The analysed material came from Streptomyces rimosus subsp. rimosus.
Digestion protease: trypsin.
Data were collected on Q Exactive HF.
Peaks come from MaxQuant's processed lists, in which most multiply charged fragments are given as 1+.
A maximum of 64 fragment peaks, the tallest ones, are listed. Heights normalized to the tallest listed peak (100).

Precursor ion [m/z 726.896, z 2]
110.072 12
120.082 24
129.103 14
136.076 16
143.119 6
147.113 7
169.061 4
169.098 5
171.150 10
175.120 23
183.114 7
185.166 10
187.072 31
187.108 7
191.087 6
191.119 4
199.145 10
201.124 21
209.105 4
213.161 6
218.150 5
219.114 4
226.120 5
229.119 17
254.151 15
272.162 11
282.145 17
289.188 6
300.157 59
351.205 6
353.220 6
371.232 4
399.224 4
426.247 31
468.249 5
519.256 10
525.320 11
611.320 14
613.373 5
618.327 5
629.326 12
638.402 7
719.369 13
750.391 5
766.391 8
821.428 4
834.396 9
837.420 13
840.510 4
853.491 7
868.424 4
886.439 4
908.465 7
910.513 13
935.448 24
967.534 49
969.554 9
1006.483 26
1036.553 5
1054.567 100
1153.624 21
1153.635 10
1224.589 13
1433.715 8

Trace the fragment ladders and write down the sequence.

The precursor appears at m/z 726.896 with charge 2+; its neutral mass is 1451.777 Da.

y-ion series, C-terminus onward, starting at 19.018 (water plus a proton):
y1 147.113: +128.095 = K
y2 218.150: +71.037 = A
y3 289.188: +71.038 = A
y4 426.247: +137.059 = H
y5 525.320: +99.073 = V
y6 638.402: +113.082 = L/I
y? 853.491: +215.089 = a gap that fits N + T, or Q + S (order open)
y? 910.513: +57.022 = G
y? 967.534: +57.021 = G
y? 1054.567: +87.033 = S
y? 1153.635: +99.068 = V
Beyond the last y ion, up to the whole peptide (MH+): 299.15 = a gap that fits L/I + W (order open)

Beginning at a proton (1.007), read the b ions from the N-terminus:
b? 187.072: +186.065 = a gap that fits W, or A + D, or E + G (order open)
b? 300.157: +113.085 = L/I
b? 399.224: +99.067 = V

What the steps support is (186.065 Da)LVSGG(215.089 Da)LVHAAK; they leave the rest open. L is written for L/I.

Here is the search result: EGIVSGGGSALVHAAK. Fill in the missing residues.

The gap of 186.065 is EG, calculated 186.064.
The gap of 215.089 is GSA, calculated 215.091.
Calculated mass 1451.773 Da; observed 1451.777 Da.

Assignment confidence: near certain, 99%
Ion assignments: 110.072 (imm(H)), 129.103 (y1-18), 147.113 (y1), 169.061 (b2-18), 169.098 (internal VS-18), 185.166 (internal IV-28), 187.072 (b2), 187.108 (internal VS), 201.124 (y2-17), 209.105 (internal HA), 213.161 (internal IV), 218.150 (y2), 272.162 (a3), 282.145 (b3-18), 289.188 (y3), 300.157 (b3), 371.232 (a4), 399.224 (b4), 426.247 (y4), 468.249 (b5-18), 525.320 (y5), 618.327 (b14^2), 638.402 (y6), 853.491 (y9), 910.513 (y10), 967.534 (y11), 1036.553 (y12-18), 1054.567 (y12), 1153.635 (y13)